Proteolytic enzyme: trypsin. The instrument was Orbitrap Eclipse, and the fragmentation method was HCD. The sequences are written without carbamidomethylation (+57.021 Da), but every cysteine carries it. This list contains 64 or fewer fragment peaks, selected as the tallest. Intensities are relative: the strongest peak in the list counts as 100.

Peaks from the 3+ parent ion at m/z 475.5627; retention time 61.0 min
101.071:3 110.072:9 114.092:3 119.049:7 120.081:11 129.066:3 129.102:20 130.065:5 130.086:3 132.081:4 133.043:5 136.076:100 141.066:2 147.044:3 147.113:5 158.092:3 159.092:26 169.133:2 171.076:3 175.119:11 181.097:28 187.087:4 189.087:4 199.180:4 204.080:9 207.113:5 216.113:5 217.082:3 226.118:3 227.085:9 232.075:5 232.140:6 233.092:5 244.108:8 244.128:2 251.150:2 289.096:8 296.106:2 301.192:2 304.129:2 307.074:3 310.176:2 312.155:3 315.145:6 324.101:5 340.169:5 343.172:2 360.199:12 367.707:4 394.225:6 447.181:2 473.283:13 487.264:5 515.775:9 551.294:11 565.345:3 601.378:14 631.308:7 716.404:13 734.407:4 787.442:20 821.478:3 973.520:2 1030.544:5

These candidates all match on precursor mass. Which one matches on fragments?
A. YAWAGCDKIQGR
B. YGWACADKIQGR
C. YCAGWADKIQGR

Choose C, YCAGWADKIQGR. Ion matches (b and y): 8 for A, 10 for B and 16 for C.

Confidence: secure, 99%
Peak annotations:
136.076  immonium Y
159.092  immonium W
787.442  y7
601.378  y5
716.404  y6
473.283  y4
360.199  y3
551.294  y10^2
175.119  y1
515.775  y9^2
204.080  internal-CA-28
289.096  internal-CAG
244.108  internal-GW
631.308  y11^2
394.225  y7^2
315.145  internal-AGW
232.140  y2
232.075  internal-CA
216.113  internal-GW-28
487.264  y8^2
133.043  immonium C(cam)
1030.544  y9
324.101  b2
129.066  internal-AG
101.071  immonium Q
158.092  y1-17
244.128  internal-DK
296.106  a2
301.192  y5^2
973.520  y8
343.172  y3-17